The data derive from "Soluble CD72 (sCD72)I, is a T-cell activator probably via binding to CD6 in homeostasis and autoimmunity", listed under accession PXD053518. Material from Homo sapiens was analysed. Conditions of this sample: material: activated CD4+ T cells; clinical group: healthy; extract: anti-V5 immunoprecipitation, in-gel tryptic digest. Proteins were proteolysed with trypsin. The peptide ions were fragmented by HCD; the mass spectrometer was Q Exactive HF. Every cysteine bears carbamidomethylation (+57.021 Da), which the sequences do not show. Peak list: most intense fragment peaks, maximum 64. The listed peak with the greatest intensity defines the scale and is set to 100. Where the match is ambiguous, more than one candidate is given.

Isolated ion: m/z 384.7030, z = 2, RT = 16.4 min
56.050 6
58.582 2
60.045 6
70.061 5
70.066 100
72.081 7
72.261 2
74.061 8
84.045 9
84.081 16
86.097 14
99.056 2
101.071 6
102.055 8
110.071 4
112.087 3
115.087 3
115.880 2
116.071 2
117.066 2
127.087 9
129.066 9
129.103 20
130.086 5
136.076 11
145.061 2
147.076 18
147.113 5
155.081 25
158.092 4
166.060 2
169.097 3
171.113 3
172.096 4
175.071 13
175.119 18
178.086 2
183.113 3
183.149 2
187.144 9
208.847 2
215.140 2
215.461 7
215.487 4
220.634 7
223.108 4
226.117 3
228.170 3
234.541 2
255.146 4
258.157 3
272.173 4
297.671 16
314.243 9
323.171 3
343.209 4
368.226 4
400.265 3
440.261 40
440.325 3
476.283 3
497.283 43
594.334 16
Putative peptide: SSPGPAPR, 99%
PTMs: none | Calculated monoisotopic mass: 767.3926 Da | Error: -1.5 ppm | Intensity explained: 60% | Bonds covered: 6 of 7 | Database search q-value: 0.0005 | Protein match: Transmembrane protein 245 (TMEM245, Q9H330) | Residues: 15-22 | Organism: Homo sapiens | Measured neutral mass: 767.391 Da | Order not shown by the fragments: none
Assigned peaks: 60.045 is a1; 70.066 is immonium P; 112.087 is immonium R-NH3; 127.087 is int PG-CO; 147.076 is a2; 155.081 is int PG; 158.092 is y1-NH3; 169.097 is int PA; 175.071 is b2; 175.119 is y1; 220.634 is y4^2; 226.117 is int GPA; 255.146 is y2-NH3; 272.173 is y2; 297.671 is y6^2; 323.171 is int PGPA; 343.209 is y3; 440.261 is y4; 497.283 is y5; 594.334 is y6